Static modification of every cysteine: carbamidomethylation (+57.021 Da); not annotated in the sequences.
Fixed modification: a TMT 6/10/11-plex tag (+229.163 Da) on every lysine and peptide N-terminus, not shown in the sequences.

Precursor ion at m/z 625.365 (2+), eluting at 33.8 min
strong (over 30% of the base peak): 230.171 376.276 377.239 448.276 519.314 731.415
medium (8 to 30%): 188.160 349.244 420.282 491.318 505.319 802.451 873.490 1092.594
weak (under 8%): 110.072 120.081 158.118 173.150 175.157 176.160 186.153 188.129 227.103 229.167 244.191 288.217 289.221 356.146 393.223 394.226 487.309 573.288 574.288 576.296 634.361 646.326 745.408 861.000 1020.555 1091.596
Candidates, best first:
1) FAAPEEK (confidence 99%)
Formula: C52[13C]8H94N10[15N]2O16; Monoisotopic mass: 1248.7120 Da; Matched intensity: 79%; Backbone bonds with an ion: 6 of 6; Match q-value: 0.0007; Observed mass: 1248.715 Da
Annotated peaks: imm(F) = 120.08, internal-PE = 227.10, intact tag = 230.17, a1 = 349.24, internal-PEE = 356.15, y1 = 376.28, b1 = 377.24, a2 = 420.28, b2 = 448.28, y2-H2O = 487.31, a3 = 491.32, y2 = 505.32, b3 = 519.31, y3 = 634.36, y4 = 731.42, b5 = 745.41, y5 = 802.45, y6 = 873.49

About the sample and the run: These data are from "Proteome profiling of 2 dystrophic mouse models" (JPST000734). Organism of origin: Mus musculus. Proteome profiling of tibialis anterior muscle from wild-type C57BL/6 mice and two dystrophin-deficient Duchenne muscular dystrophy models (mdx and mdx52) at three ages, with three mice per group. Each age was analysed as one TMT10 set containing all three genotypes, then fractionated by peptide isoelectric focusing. Sample conditions: strain: C57BL/6 background; material: tibialis anterior muscle; health: mixed: healthy and Duchenne muscular dystrophy models; time: 16 weeks of age; multiplexed genotypes: wild type, mdx, mdx52 (3 mice each); fraction: IEF fraction 57. Peptides were produced with trypsin as the protease. Recorded with HCD fragmentation (instrument: Q Exactive).